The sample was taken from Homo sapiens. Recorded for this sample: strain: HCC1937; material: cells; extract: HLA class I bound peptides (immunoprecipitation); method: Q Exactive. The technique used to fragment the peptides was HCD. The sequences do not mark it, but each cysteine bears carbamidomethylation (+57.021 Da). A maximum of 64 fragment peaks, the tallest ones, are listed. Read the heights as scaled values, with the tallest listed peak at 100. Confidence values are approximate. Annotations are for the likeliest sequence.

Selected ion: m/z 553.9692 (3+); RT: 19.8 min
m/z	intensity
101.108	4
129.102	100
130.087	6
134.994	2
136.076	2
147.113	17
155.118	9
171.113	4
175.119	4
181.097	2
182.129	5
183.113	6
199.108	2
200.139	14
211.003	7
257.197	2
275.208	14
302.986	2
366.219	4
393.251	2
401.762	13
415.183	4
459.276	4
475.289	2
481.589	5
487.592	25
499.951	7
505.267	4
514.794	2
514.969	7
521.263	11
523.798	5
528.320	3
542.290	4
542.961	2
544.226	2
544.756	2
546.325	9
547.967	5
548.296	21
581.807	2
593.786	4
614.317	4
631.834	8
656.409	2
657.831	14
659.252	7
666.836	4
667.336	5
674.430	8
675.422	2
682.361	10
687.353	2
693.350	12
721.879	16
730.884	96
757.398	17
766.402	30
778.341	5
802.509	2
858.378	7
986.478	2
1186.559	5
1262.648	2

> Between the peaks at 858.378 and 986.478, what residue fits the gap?
Taking the difference yields 128.100, in agreement with lysine (K), residue mass 128.095.

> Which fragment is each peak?
a1 101.108, y1-H2O 129.102, y1-NH3 130.087, y1 147.113, int PT-CO 171.113, int PT-H2O 181.097, b2-H2O 182.129, b2-NH3 183.113, int PT 199.108, b2 200.139, y2-H2O 257.197, y2 275.208, y7-NH3(2+) 393.251, y7(2+) 401.762, int PTTD 415.183, y8(2+) 459.276, y4 475.289, y13(3+) 487.592, y9-H2O(2+) 514.794, y9(2+) 523.798, y5-H2O 528.320, int PTTDE 544.226, y5 546.325, precursor-H2O(3+) 547.967, precursor-NH3(3+) 548.296, b6 614.317, y11(2+) 631.834, y6-H2O 656.409, int PTTDED 659.252, y12(2+) 682.361, b13(2+) 693.350, y13-H2O(2+) 721.879, y13(2+) 730.884, b14(2+) 757.398, y14(2+) 766.402, y7 802.509, b8 858.378, b9 986.478

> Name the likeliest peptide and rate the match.
KAPTTDEDKKAAEKK (confidence 99%)